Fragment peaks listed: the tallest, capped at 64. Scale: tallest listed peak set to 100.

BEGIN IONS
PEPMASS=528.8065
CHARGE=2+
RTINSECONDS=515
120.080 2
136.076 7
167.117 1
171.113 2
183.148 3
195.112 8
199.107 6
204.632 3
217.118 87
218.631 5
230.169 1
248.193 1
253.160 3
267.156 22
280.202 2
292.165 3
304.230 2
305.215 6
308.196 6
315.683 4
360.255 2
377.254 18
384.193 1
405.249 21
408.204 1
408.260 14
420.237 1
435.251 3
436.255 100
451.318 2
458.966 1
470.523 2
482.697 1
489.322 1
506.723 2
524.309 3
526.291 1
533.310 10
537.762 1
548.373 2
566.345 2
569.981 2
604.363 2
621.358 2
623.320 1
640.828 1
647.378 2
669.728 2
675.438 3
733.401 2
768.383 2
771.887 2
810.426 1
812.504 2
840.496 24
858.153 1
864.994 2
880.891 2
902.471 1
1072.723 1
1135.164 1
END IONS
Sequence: [TMTpro]-MPPPLPT - about even
Observed mass: 1055.598 Da
Peak labels:
167.12	internal PP-CO
195.11	internal PP
199.11	y2-H2O
217.12	y2
292.17	internal PPP
305.22	cleaved tag
308.20	internal PPL
405.25	internal PPPL
408.26	a1
436.26	b1
524.31	y5
533.31	b2
621.36	y6
812.50	a5
840.50	b5

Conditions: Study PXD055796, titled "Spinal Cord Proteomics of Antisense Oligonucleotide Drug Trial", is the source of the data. Species: Homo sapiens. Sample conditions: run type: fraction series; material: spinal cord tissue; extract: high-pH reversed-phase peptide fraction; fraction: 05. For digestion, trypsin was used. Fragment spectra were generated by HCD and measured on Orbitrap Astral.